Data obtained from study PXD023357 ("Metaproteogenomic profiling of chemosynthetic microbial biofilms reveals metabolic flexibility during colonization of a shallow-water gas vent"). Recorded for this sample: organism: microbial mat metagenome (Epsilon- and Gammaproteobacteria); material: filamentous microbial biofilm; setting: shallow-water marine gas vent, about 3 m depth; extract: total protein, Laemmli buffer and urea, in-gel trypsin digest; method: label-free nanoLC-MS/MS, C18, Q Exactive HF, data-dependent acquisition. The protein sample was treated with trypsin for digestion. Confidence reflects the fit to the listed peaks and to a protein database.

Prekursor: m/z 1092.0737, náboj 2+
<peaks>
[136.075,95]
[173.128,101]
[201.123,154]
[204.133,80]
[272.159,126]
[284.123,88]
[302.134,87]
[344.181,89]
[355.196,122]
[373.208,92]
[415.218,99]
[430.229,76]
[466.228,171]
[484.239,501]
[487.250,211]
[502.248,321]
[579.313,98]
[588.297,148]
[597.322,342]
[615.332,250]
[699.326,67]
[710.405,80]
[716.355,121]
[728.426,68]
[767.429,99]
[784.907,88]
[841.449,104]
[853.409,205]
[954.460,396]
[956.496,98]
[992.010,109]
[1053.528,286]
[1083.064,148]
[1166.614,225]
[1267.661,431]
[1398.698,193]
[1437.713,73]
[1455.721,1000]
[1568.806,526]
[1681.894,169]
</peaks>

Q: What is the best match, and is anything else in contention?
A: {"LSREILGM(+15.99)TLVTHQTGPEGK": 0.99}

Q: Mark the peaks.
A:
173.128 → a2
201.123 → b2
204.133 → y2
284.123 → internal GPE
430.229 → y4
487.250 → y5
588.297 → y6
699.326 → y7-17
716.355 → y7
853.409 → y8
954.460 → y9
992.010 → y18^2
1053.528 → y10
1083.064 → parent-18^2
1166.614 → y11
1267.661 → y12